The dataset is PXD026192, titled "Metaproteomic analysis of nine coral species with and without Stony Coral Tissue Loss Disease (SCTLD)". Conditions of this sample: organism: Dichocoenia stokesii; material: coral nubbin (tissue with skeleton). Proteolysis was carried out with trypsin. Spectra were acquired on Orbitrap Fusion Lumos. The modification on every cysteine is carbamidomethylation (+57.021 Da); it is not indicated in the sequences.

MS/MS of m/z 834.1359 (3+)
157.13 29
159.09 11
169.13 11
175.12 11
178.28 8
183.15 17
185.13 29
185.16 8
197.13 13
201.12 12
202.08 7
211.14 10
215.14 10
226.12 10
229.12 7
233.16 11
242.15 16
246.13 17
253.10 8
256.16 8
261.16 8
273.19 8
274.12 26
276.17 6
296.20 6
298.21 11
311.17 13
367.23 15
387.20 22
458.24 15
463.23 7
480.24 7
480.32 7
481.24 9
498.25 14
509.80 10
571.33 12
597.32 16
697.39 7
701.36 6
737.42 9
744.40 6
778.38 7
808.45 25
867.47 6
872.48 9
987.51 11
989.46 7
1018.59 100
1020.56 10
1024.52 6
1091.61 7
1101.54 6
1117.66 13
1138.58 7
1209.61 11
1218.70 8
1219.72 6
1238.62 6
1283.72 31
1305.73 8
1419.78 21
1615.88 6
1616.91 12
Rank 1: AIICIISNPVNSTVPIASEVFKK
Reliability: 0.99
Other contenders: none
Modified residues: only the fixed ones
Molecular formula: C113H190N28O33S
Monoisotopic mass: 2499.3771 Da
Precursor error: +3.5 ppm
Share of listed intensity explained: 45%
Bond coverage: 12 of 22
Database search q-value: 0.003
Observed mass: 2499.386 Da
Fragment matches: {"y9": 1018.59, "a2": 157.13, "b2": 185.13, "y7": 808.45, "int. IIC": 387.20, "y13": 1419.78, "int. PIASEV": 597.32, "b4": 458.24, "int. PIASE": 498.25, "int. NPV": 311.17, "y10": 1117.66, "b5": 571.33, "b3": 298.21, "y9^2+": 509.80, "y6": 737.42, "y12": 1305.73, "y11": 1218.70, "b8-H2O": 867.47, "y15": 1615.88}